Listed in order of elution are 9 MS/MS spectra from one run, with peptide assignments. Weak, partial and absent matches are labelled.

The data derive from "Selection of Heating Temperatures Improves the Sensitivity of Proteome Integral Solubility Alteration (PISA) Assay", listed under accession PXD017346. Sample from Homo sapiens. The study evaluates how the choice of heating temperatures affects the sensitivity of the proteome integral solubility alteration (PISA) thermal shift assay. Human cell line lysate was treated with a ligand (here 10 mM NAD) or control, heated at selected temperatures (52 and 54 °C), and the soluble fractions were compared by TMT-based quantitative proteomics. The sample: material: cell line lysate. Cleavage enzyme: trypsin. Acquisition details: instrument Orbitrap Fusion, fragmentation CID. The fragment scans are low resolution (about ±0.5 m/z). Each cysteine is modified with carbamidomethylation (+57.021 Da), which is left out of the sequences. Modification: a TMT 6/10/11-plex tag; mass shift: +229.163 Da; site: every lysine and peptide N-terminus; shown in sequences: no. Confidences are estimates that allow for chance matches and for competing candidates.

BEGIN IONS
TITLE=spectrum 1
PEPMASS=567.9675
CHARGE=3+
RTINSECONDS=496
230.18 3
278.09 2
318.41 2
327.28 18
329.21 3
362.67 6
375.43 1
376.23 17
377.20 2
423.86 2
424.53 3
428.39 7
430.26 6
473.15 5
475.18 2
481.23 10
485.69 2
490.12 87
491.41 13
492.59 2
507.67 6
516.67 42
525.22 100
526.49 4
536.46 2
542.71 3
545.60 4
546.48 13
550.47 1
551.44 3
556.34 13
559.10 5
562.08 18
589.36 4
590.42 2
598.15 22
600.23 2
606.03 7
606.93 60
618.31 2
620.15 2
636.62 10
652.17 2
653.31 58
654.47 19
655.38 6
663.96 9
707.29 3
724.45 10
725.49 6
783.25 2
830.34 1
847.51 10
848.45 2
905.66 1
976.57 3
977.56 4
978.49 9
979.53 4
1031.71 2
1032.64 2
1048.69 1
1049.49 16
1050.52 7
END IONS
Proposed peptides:
#1 VTSTNN(+0.98)MAYNK: 75%
#2 VTSTN(+0.98)NMAYNK: 20%
Ion assignments, taking the likeliest candidate:
327.28	y3++
329.21	b1+
362.67	y4++
376.23	y1+
377.20	y1+ M+1
428.39	y5++
430.26	b2+
481.23	b7-H2O++ or b7-NH3++
490.12	b7++ or y2+
525.22	b8++
542.71	y7++
562.08	prec-H2O+++
606.93	b9++
618.31	b4+
636.62	y9++
653.31	y3+
654.47	y3+ M+1
663.96	b10++
724.45	y4+
847.51	b6+
848.45	b6+ M+1
978.49	b7+
979.53	b7+ M+1
1049.49	b8+
1050.52	b8+ M+1

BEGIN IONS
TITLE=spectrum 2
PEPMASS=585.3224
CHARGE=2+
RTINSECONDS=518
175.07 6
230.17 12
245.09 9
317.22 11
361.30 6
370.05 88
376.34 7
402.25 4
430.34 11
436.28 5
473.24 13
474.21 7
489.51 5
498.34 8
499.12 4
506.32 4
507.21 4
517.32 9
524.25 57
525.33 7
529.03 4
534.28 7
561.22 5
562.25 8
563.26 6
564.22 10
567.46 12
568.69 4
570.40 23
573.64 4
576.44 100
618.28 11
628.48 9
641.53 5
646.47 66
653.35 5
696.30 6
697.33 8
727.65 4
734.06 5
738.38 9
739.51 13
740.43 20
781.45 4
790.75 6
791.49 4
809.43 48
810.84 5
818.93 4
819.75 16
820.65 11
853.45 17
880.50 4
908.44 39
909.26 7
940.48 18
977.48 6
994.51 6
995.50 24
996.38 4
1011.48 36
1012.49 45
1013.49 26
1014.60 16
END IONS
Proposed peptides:
#1 SLSEYVSR: 99%
Ion assignments:
175.07	y1+
245.09	y2-NH3+
317.22	b1+
361.30	y3+
402.25	a2+
430.34	b2+
506.32	y4-H2O+
517.32	b3+
524.25	y4+
525.33	y4+ M+1
576.44	prec-H2O++
646.47	b4+
653.35	y5+
740.43	y6+
781.45	a5+
791.49	b5-H2O+
809.43	b5+
853.45	y7+
880.50	a6+
908.44	b6+
909.26	b6+ M+1
977.48	b7-H2O+
995.50	b7+
996.38	b7+ M+1

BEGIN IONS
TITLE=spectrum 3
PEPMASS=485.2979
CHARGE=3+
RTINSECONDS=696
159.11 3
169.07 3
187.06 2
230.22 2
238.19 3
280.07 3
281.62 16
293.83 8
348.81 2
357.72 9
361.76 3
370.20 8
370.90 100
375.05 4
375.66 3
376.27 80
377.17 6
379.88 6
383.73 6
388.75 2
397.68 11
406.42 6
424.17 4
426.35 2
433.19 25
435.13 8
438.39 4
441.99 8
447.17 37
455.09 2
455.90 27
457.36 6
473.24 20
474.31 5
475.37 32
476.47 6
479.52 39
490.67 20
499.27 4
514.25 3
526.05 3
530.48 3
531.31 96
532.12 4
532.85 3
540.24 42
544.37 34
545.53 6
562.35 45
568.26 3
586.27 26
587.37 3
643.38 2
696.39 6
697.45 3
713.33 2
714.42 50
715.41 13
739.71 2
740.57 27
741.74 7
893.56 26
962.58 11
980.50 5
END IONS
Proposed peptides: unassigned

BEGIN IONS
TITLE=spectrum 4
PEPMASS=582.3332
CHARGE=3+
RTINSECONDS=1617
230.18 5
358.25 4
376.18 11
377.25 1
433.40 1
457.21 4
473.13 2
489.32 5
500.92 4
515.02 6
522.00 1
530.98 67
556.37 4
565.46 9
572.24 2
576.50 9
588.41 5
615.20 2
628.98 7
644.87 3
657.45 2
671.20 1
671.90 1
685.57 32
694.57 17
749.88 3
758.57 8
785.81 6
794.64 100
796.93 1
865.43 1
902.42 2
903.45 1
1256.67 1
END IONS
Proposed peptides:
#1 QVVESAYEVIK plus a sodium ion in place of a proton (+21.982 Da), site not determined: 90%
Ion assignments:
376.18	y1+
377.25	y1+ M+1
457.21	b2+
489.32	y2+
530.98	y7++
556.37	b3+
576.50	prec-H2O+++
588.41	y3+
628.98	b9++
644.87	y9++
657.45	a4+
685.57	b10++ or b4+
694.57	y10++
902.42	y5+
1256.67	b9+

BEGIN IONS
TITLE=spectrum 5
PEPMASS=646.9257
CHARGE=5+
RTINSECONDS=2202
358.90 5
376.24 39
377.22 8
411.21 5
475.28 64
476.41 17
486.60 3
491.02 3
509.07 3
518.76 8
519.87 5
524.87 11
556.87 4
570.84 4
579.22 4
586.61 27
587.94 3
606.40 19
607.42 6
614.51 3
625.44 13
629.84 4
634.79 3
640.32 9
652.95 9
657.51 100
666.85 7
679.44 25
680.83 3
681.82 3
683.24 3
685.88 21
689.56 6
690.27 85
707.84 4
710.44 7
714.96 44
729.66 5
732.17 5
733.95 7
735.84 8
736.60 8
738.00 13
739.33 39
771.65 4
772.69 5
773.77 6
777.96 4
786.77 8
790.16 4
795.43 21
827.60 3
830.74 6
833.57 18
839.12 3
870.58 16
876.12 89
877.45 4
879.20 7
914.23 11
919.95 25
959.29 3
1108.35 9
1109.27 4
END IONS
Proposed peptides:
#1 AYHEQLSVAEITNACFEPANQMVK, carrying a sodium ion in place of a proton (+21.982 Da) at an undetermined site: 90%
Ion assignments:
376.24	y1+
377.22	y1+ M+1
475.28	y2+
476.41	y2+ M+1
606.40	y3+
607.42	y3+ M+1
679.44	b10++
735.84	b11++
738.00	y10++
786.77	b12++
879.20	b14++
1108.35	b17++

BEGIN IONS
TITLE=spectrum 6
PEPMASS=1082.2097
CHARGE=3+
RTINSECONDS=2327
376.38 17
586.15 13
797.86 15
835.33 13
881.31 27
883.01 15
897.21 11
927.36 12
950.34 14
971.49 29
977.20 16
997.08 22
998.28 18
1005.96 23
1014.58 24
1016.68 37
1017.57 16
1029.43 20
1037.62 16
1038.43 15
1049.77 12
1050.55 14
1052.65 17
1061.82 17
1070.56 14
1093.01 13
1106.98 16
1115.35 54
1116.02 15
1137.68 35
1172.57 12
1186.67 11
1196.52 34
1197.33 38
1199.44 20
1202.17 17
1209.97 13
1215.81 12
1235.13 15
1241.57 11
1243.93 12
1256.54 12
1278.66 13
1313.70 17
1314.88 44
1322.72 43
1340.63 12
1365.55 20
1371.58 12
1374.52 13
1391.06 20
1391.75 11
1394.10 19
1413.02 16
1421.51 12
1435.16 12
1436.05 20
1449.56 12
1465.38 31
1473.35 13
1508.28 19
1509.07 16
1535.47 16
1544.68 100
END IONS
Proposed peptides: not identified

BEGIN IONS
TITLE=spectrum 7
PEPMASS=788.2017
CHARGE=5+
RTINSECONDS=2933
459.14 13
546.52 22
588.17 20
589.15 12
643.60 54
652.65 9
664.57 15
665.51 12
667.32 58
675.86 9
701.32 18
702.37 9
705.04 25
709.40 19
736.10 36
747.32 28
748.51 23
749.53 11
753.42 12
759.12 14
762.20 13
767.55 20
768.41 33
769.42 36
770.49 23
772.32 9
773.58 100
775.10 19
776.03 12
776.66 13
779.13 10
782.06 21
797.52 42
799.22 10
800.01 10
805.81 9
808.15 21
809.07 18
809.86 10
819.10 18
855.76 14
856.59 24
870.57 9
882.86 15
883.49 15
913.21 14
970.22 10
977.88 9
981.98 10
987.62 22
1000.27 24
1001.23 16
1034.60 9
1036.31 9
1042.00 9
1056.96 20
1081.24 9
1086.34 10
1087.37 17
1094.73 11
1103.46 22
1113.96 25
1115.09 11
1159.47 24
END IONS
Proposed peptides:
#1 VTQHLGIVGECNVQYALNPESEQYYIIEVNAR as its M+1 isotope: 65%
#2 VTQHLGIVGECNVQYALN(+0.98)PESEQYYIIEVNAR: 5%
Ion assignments, taking the likeliest candidate:
459.14	y4+
588.17	y5+
701.32	y6+
702.37	y6+ M+1
769.42	b12++
797.52	y7-NH3+
819.10	b13++
1000.27	b16++

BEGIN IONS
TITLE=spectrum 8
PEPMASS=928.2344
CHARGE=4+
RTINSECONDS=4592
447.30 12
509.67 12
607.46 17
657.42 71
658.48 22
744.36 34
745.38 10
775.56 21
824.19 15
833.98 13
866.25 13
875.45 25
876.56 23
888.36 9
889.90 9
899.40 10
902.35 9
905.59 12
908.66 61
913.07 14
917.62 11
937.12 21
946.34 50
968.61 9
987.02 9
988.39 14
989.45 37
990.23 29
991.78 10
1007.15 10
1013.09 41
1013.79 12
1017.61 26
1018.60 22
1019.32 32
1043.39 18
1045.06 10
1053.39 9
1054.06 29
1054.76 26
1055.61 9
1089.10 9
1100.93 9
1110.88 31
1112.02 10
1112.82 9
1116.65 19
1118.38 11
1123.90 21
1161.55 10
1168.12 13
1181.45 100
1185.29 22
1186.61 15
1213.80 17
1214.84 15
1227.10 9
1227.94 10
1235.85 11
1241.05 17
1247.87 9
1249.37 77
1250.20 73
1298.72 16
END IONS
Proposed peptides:
#1 LVGEFLEVTCINPTFICDHPQIMSPLAK and a sodium ion in place of a proton (+21.982 Da), position not fixed by the fragments: 40%
Ion assignments:
447.30	y2+
607.46	y9++
657.42	y4+
658.48	y4+ M+1
744.36	y5+ or y11++
775.56	b5+
875.45	y6+
1017.61	b7+
1110.88	y17++
1116.65	y8+ or b8+
1213.80	y9+
1214.84	y9+ M+1
1249.37	b19++

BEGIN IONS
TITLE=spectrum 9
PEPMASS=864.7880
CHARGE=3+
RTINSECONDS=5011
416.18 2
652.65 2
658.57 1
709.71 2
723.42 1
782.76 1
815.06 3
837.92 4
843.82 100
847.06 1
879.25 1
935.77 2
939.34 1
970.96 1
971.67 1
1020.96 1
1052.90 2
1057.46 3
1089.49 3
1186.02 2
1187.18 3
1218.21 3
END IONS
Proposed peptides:
#1 ADLEM(+15.99)QIESLTEELAYLK and a sodium ion in place of a proton (+21.982 Da), position not fixed by the fragments: 40%
Ion assignments:
709.71	y10++
1089.49	y16++